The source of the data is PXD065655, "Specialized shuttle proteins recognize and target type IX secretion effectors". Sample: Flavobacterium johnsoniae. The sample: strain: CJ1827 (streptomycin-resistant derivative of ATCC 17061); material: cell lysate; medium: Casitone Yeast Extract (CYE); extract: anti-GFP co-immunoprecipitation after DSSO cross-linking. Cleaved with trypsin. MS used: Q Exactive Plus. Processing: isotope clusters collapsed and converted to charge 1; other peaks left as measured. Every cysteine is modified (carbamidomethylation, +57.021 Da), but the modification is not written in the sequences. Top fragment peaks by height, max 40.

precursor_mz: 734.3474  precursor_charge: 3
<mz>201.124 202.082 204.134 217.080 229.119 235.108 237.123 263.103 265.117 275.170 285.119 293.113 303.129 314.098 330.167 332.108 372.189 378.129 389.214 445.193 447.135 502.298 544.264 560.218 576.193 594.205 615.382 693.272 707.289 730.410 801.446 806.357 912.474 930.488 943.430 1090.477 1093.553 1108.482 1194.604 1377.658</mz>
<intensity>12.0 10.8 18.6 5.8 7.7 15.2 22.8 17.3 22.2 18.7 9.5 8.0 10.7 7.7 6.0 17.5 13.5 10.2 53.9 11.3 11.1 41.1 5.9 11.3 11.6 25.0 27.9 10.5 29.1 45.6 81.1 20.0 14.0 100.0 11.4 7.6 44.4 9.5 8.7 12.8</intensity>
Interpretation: FN(+0.98)DTDIVSNTYEADLINAGK (prob. 95%)
Theoretical neutral mass: 2200.0172 Da; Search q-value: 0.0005; Organism: Flavobacterium johnsoniae; Measured neutral mass: 2200.020 Da; Order taken from the database: F1-N2, T4-D5, S8-N9, G19-K20
Fragment annotation: 201.12 int(DI-CO), 202.08 int(SN), 204.13 y2, 217.08 int(DT), 229.12 int(DI), 235.11 a2, 237.12 int(TY-CO), 263.10 b2, 265.12 int(TY), 275.17 y3, 285.12 int(SNT-H2O), 293.11 int(YE), 303.13 int(SNT), 314.10 int(N(+0.98)DT-H2O), 330.17 int(TDI), 332.11 int(N(+0.98)DT), 372.19 y4-NH3, 378.13 b3, 389.21 y4, 445.19 int(DTDI), 447.14 int(N(+0.98)DTD), 502.30 y5, 576.19 b5-H2O, 594.21 b5, 615.38 y6, 707.29 b6, 730.41 y7, 801.45 y8, 806.36 b7, 912.47 y9-H2O, 930.49 y9, 1090.48 b10-H2O, 1093.55 y10, 1108.48 b10, 1194.60 y11, 1377.66 y13-H2O